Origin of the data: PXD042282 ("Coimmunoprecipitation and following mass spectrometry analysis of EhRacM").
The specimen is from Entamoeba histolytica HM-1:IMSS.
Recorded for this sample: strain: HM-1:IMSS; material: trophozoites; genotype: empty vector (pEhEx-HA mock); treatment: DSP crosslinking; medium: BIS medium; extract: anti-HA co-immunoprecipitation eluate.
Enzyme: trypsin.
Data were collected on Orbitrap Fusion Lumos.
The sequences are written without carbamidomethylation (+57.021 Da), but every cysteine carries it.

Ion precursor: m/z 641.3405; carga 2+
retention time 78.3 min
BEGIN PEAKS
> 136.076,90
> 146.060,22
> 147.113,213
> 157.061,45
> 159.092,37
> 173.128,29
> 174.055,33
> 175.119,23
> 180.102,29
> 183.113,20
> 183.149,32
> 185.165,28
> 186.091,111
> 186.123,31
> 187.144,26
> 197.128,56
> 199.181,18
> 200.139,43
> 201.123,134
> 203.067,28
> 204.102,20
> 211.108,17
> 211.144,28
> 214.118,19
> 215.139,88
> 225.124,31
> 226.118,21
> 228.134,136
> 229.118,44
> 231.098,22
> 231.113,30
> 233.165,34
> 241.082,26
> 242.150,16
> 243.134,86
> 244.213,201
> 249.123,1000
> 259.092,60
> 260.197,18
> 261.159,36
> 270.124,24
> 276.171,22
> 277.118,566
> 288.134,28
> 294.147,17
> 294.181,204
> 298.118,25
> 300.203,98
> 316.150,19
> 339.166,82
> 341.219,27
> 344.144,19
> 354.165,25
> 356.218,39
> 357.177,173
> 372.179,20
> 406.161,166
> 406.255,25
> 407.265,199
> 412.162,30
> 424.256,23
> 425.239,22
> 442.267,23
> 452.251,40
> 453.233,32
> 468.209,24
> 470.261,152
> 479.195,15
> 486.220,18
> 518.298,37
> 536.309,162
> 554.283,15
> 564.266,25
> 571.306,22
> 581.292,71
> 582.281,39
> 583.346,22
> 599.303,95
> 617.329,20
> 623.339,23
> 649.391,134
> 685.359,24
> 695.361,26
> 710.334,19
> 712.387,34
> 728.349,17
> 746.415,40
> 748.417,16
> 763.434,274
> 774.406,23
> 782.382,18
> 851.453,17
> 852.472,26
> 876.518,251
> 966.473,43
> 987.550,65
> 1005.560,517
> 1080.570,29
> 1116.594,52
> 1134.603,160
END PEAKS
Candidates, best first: {"FEELNLELFK": "secure"}
Calculated mass: 1280.6653 Da | Error: +0.9 ppm | Explained intensity: 69% | Bonds covered: 9 of 9 | From protein: Endoplasmic reticulum chaperone BIP (EHI_199590, C4M770) | Taxon: Entamoeba histolytica
Ions assigned: y1 (147.113), int(LN-28) (200.139), int(EL-28) (215.139), int(EL-18) (225.124), int(LN) (228.134), int(EE-28) (231.098), int(LF-28) (233.165), int(EE-18) (241.082), int(EL) (243.134), a2 (249.123), int(EE) (259.092), int(LF) (261.159), y2-18 (276.171), b2 (277.118), y2 (294.181), int(ELN-18) (339.166), int(LNL) (341.219), int(EEL-18) (354.165), int(LEL) (356.218), int(ELN) (357.177), int(EEL) (372.179), b3 (406.161), y3 (407.265), int(ELNL) (470.261), int(EELN) (486.220), y4-18 (518.298), y4 (536.309), y5 (649.391), y6-17 (746.415), y6 (763.434), y7 (876.518), y8-18 (987.550), y8 (1005.560), y9-18 (1116.594), y9 (1134.603)
Likely also present: SDIDDIFSELK (2+, m/z 641.32): b2 (203.067), y2 (260.197), b3 (316.150), y5 (623.339), y7 (851.453), y8 (966.473)